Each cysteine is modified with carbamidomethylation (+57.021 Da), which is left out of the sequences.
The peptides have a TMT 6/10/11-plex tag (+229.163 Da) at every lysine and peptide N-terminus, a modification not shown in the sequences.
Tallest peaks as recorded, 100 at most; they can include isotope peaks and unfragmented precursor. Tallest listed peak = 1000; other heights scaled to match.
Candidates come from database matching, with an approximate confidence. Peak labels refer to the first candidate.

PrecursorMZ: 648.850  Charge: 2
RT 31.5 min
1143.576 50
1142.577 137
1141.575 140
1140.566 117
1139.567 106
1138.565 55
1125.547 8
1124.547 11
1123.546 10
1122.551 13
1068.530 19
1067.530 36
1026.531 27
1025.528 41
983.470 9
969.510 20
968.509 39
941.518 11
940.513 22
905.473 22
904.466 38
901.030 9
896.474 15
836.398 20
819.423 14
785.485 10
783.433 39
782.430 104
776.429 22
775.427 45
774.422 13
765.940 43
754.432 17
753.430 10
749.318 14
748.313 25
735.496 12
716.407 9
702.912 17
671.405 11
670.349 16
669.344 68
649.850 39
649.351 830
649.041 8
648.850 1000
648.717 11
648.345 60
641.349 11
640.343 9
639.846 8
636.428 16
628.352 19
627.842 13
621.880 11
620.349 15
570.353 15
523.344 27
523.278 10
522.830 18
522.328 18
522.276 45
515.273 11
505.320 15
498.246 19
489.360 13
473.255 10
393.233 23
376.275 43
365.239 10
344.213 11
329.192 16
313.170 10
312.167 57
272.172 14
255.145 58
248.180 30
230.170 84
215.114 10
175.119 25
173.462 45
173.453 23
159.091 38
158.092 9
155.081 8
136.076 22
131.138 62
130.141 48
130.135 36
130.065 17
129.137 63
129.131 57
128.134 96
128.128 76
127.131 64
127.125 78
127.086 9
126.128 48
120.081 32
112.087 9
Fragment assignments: 175.119 y1+ +R | 272.172 y2+ +P | 329.192 y3+ +G | 515.273 y4+ +W | 628.352 y5+ +L | 775.427 y6+ +F | 904.466 y7+ +E | 393.233 b1+ +Y | 522.276 b2+ +E | 669.344 b3+ +F | 782.430 b4+ +L | 968.509 b5+ +W | 1025.528 b6+ +G | 158.092 y1-NH3+ | 255.145 y2-NH3+ | 312.167 y3-NH3+ | 498.246 y4-NH3+ | 365.239 a1+ | 641.349 a3+ | 754.432 a4+ | 940.513 a5+ | 639.846 precursor-H2O++ | 640.343 precursor-NH3++ | 648.850 precursor++ | 112.087 imm. R-NH3 | 120.081 imm. F | 136.076 imm. Y | 159.091 imm. W | 230.170 tag ion | 126.128 tag reporter | 127.125 tag reporter | 127.131 tag reporter | 128.128 tag reporter | 128.134 tag reporter | 129.131 tag reporter | 129.137 tag reporter | 130.135 tag reporter | 130.141 tag reporter | 131.138 tag reporter | 313.170 y3-NH3+ M+1 | 523.278 b2+ M+1 | 649.351 precursor++ M+1 | 649.850 precursor++ M+2 | 670.349 b3+ M+1 | 776.429 y6+ M+1 | 783.433 b4+ M+1 | 905.473 y7+ M+1 | 941.518 a5+ M+1 | 969.510 b5+ M+1 | 1026.531 b6+ M+1
Assignment: YEFLWGPR - near certain, 99%
Modified residues: only the fixed ones; Elemental formula: C61[13C]4H90N13[15N]O14; Theoretical neutral mass: 1295.6865 Da; Intensity explained: 72%; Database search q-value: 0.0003; Precursor neutral mass: 1295.685 Da; Residues the ladder does not order: none

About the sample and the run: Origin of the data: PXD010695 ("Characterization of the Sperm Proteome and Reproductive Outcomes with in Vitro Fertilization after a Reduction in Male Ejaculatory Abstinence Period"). Taxonomy: Homo sapiens. Sample conditions: material: sperm from semen; clinical group: normal. The digesting enzyme was trypsin. Tandem mass spectra were obtained on Orbitrap Fusion by means of HCD fragmentation.